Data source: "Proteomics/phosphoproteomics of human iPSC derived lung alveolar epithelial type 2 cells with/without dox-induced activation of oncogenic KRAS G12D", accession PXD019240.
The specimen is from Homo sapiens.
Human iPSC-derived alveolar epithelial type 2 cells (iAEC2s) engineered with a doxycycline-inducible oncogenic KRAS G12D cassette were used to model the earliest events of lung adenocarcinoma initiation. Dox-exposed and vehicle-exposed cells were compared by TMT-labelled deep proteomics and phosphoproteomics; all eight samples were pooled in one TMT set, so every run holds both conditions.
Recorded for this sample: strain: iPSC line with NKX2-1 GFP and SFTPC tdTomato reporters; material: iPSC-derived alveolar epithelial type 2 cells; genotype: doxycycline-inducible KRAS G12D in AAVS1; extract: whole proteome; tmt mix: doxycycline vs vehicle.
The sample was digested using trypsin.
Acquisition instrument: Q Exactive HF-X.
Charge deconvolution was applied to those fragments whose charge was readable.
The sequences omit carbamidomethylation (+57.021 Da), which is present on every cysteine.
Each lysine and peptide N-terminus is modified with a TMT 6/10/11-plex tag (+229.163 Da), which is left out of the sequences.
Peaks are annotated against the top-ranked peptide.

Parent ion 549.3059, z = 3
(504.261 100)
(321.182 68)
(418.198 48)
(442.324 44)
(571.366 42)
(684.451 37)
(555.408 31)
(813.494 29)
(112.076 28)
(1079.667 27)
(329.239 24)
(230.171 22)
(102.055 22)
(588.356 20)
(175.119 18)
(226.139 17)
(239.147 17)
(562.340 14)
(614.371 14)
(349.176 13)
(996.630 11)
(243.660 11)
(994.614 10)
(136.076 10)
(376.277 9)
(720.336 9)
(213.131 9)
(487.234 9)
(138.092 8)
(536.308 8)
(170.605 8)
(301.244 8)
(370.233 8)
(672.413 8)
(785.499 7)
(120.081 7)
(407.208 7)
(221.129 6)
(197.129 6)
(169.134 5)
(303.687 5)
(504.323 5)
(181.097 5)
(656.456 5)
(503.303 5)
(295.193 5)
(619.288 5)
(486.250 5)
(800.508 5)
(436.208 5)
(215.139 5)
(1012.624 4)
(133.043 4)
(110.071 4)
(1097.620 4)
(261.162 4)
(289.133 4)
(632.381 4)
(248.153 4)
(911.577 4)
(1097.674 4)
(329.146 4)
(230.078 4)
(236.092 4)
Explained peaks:
  175.119 y1 +R
  407.208 y3 +TM
  504.261 y4 +P
  619.288 y5 +D
  720.336 y6 +T
  329.239 b1 +V
  442.324 b2 +L
  555.408 b3 +L
  684.451 b4 +E
  813.494 b5 +E
  289.133 y2-17
  486.250 y4-18
  487.234 y4-17
  301.244 a1
  656.456 a4
  785.499 a5
  102.055 imm E
  230.171 cleaved tag
Peptide call: VLLEELTDPTMR (high, 99%)
Chemical formula: C69[13C]4H125N16[15N]O23S
Share of listed intensity explained: 42%
Cleavages seen: 10 of 11
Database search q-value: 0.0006